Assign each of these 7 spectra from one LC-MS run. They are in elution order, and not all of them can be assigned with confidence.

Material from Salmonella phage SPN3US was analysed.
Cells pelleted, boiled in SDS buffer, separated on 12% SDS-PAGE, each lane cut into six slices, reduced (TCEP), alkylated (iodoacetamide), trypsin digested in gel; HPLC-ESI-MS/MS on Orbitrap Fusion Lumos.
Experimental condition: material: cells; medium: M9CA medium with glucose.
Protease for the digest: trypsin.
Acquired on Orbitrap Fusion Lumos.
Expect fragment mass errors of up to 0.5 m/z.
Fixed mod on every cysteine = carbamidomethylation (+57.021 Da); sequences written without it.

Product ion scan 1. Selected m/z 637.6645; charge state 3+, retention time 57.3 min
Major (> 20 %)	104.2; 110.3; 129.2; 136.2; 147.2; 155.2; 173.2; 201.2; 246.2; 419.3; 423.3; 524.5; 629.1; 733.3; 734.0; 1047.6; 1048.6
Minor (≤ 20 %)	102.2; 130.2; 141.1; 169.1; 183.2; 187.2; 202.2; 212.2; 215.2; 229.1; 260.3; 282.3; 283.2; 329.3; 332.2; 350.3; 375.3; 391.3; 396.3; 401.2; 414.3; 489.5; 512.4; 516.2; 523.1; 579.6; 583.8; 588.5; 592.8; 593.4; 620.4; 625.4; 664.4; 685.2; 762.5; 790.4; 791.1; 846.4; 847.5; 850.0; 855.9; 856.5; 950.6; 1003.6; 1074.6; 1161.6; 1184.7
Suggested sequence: AEMNPALHPGQSAAIYLK
Confidence in the match: 0.99
Neutral mass: 1909.972 Da; Order not fixed by the main ion series: A1-E2, N4-P5, A6-L7, G10-I15
Peak annotations:
- b2, 201.2
- a2, 173.2
- y10, 1047.6
- y10+i, 1048.6
- y1, 147.2
- y1-H2O, 129.2
- y10^2, 524.5
- immonium H, 110.3
- immonium Y, 136.2
- immonium M, 104.2
- y3, 423.3
- y2, 260.3
- y13^2, 685.2
- b2-H2O, 183.2
- b8-H2O, 846.4
- y9, 950.6
- y11, 1184.7
- y15^2, 790.4
- b3, 332.2
- y3^2, 212.2

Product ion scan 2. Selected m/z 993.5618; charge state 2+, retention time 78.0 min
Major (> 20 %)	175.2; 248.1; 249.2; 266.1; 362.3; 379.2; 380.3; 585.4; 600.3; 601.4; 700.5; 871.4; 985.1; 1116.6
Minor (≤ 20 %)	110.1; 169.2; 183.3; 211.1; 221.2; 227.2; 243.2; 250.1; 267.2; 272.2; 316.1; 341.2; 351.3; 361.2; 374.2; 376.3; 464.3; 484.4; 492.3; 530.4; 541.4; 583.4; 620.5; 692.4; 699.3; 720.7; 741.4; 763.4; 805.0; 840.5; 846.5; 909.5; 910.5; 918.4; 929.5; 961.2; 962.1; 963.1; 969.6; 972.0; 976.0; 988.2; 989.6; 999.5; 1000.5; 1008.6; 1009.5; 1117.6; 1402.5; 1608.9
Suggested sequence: QHIPAPILQAAFVPENLK
Confidence in the match: 0.99
Neutral mass: 1985.109 Da; Order not fixed by the main ion series: P4-A5, P6-L8, Q9-A11, P14-E15, N16-K18
Peak annotations:
- b3, 379.2
- b2, 266.1
- b2-NH3, 249.2
- y5, 600.3
- b2-H2O, 248.1
- y5+i, 601.4
- b3+i, 380.3
- y10, 1116.6
- b3-NH3, 362.3
- b3-H2O, 361.2
- y15^2, 805.0
- y3, 374.2
- y17^2, 929.5
- immonium H, 110.1
- y2-NH3, 243.2
- y6, 699.3
- y5-NH3, 583.4
- y13^2, 720.7
- y10+i, 1117.6
- a3, 351.3
- y7, 846.5

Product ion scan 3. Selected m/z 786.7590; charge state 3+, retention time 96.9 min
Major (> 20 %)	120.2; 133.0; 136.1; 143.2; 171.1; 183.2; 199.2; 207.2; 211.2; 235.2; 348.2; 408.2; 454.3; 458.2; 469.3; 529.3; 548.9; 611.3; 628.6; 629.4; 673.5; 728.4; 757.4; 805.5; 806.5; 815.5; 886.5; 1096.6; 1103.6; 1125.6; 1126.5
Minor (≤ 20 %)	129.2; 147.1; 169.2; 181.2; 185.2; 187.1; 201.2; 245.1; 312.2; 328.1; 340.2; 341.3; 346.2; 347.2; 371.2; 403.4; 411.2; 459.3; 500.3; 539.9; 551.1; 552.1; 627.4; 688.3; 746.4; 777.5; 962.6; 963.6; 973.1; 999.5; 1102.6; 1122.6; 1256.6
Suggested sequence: GIPFTLSTVSVCPIEEVAPTLK
Confidence in the match: 0.50
Lower-ranked matches: GIPFTLSTVSVCPIEEVAPTIK 0.50
Neutral mass: 2357.255 Da
Peak annotations, assuming the first:
- y4, 458.2
- y10, 1096.6
- y8, 886.5
- y11^2 or y6, 628.6
- y5, 529.3
- y10^2, 548.9
- y7, 757.4
- b6-H2O or y6-NH3, 611.3
- b2, 171.1
- immonium F, 120.2
- b11^2, 552.1
- y1, 147.1
- y9 or b19^2, 999.5
- y4+i, 459.3
- b11, 1102.6
- y9^2, 500.3
- y3^2, 181.2
- y11, 1256.6
- a7, 688.3

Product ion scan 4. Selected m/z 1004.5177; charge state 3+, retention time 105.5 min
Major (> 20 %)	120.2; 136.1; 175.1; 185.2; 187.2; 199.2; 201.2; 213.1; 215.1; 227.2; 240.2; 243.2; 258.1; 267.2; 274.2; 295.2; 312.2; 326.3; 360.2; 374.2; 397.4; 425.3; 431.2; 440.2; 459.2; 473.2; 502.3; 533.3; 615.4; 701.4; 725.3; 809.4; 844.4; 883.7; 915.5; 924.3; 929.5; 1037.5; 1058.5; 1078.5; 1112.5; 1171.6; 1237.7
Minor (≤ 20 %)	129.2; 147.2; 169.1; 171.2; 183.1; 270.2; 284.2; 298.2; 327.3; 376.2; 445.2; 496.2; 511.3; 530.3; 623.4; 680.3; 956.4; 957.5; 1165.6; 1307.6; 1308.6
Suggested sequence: LLVVIGPCSIHDLNAAMEYATQLQAQR
Confidence in the match: 0.90
Neutral mass: 3010.531 Da; Order not fixed by the main ion series: G6-E18, T21-Q22, A25-Q26
Peak annotations:
- b3, 326.3
- b2, 227.2
- b4, 425.3
- a2, 199.2
- y7, 844.4
- y8, 915.5
- y5, 615.4
- y4, 502.3
- y9, 1078.5
- y1, 175.1
- y22^2, 1237.7
- y25^3, 929.5
- y3, 374.2
- b11-H2O, 1171.6
- immonium Y, 136.1
- a4, 397.4
- a3, 298.2

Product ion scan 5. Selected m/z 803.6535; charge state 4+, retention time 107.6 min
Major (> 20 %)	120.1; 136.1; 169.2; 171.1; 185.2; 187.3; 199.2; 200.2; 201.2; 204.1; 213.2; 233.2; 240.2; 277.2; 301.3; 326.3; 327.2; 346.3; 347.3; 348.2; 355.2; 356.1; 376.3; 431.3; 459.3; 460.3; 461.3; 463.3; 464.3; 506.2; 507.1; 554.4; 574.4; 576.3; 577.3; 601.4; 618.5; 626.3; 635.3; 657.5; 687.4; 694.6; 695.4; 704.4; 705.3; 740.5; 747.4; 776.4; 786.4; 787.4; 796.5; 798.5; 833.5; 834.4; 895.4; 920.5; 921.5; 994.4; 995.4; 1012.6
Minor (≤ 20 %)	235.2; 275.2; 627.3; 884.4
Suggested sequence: VVFLPDYCVSAAEM[Oxidation]LIPAADISEQISTAGK
Confidence in the match: 0.99
Neutral mass: 3210.585 Da; Order not fixed by the main ion series: P5-C8, V9-I16, P17-I21, G29-K30
Peak annotations:
- b3, 346.3
- b2, 199.2
- a2, 171.1
- y5, 463.3
- y9, 920.5
- immonium F, 120.1
- y14^2, 694.6
- y6, 576.3
- b4, 459.3
- y4, 376.3
- y7, 704.4
- immonium Y, 136.1
- a4, 431.3
- y8, 833.5
- y7-NH3, 687.4
- y2, 204.1
- b8, 994.4
- y3, 275.2

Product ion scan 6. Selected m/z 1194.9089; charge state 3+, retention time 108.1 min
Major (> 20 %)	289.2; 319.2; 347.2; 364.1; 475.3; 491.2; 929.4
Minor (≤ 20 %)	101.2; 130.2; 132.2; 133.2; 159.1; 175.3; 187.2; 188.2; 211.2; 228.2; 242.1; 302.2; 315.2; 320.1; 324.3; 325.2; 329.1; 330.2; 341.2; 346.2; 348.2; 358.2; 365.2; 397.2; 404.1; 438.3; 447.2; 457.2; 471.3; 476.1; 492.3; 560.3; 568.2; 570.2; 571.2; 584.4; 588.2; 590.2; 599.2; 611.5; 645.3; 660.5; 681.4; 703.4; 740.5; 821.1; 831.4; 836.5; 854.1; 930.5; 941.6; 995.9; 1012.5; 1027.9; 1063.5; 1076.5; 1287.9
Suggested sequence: CWQLGDANPILFIHDVGAGGLSNAM[Oxidation]PELVSDGGR
Confidence in the match: 0.90
Neutral mass: 3581.705 Da; Order not fixed by the main ion series: C1-W2, D6-A7, N8-I13, H14-A24, P26-E27, G32-R34
Peak annotations:
- b3, 475.3
- a2, 319.2
- b2, 347.2
- y3, 289.2
- y9, 929.4
- y5, 491.2
- y9+i, 930.5
- y6, 590.2
- b4, 588.2
- b3+i, 476.1
- y10, 1076.5
- b2-H2O, 329.1
- y4, 404.1
- b3-H2O, 457.2
- y7, 703.4
- a4, 560.3
- y5+i, 492.3
- b4-NH3, 571.2
- b7, 831.4
- immonium W, 159.1
- b4-H2O, 570.2
- a3, 447.2
- y21^2, 1027.9
- b5, 645.3

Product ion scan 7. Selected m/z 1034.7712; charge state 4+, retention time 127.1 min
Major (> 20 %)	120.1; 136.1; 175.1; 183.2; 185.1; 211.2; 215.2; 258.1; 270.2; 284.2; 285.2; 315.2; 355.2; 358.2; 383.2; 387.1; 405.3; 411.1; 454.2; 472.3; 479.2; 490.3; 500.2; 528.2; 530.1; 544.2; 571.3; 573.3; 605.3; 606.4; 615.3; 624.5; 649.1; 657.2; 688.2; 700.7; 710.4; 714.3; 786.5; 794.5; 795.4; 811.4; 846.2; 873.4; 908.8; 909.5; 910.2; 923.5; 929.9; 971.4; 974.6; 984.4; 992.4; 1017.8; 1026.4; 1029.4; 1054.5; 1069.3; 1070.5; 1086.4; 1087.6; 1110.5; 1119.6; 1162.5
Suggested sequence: LAVVSTANQDSPLM[Oxidation]GEAISGASGFPILGLDVWEHAYYLK
Confidence in the match: 0.90
Neutral mass: 4135.056 Da; Order not fixed by the main ion series: L1-A2, S5-T6, A7-S11, P12-W32, A35-K39
Peak annotations:
- b3, 284.2
- b2, 185.1
- b11, 1086.4
- b6, 571.3
- y5, 657.2
- immonium F, 120.1
- immonium Y, 136.1
- y6, 794.5
- b4, 383.2
- y7, 923.5